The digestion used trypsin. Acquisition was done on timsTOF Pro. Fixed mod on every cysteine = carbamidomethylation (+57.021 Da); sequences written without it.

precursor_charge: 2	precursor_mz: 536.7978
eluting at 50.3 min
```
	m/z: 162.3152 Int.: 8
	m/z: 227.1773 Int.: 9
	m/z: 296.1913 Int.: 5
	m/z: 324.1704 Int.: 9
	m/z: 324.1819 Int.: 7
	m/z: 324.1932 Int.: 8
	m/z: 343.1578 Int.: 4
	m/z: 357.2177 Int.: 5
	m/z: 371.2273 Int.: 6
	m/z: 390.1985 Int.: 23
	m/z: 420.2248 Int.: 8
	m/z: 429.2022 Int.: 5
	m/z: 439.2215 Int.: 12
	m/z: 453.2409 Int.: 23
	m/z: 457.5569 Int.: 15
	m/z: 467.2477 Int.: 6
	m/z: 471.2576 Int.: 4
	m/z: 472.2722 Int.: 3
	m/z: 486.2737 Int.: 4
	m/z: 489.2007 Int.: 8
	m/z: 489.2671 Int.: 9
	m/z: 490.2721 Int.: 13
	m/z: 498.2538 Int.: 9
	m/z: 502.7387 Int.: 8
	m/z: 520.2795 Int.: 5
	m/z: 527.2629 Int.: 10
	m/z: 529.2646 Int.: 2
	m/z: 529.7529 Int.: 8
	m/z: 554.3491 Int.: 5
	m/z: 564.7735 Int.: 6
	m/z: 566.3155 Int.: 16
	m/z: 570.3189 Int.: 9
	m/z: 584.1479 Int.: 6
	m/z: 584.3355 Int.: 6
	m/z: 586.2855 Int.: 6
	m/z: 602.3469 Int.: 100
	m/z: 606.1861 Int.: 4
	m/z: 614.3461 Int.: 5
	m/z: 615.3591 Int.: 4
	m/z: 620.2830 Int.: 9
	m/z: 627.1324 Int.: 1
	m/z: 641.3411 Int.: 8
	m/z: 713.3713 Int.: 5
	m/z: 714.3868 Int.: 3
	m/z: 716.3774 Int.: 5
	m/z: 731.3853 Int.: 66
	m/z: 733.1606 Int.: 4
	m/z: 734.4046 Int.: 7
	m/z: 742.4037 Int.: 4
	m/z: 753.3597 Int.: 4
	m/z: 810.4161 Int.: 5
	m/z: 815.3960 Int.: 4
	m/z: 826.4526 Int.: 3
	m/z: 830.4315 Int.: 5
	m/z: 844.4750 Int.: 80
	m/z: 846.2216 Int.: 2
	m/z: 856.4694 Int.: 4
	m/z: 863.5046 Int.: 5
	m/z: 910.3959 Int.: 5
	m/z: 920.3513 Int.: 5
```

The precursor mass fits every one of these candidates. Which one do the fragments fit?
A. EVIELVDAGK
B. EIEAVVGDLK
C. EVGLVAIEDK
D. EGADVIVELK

A, EVIELVDAGK. b and y ions matched to peaks: 7 for A, 2 for B, 2 for C and 1 for D.

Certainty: 0.99
Marked peaks: 324.1932 -> b(3)-H2O | 343.1578 -> internal VDAG | 390.1985 -> y(4) | 453.2409 -> b(4)-H2O | 471.2576 -> y(5)-H2O | 472.2722 -> y(9)^2+ | 489.2671 -> y(5) | 566.3155 -> b(5)-H2O | 584.3355 -> b(5) | 602.3469 -> y(6) | 713.3713 -> y(7)-H2O | 731.3853 -> y(7) | 826.4526 -> y(8)-H2O | 844.4750 -> y(8)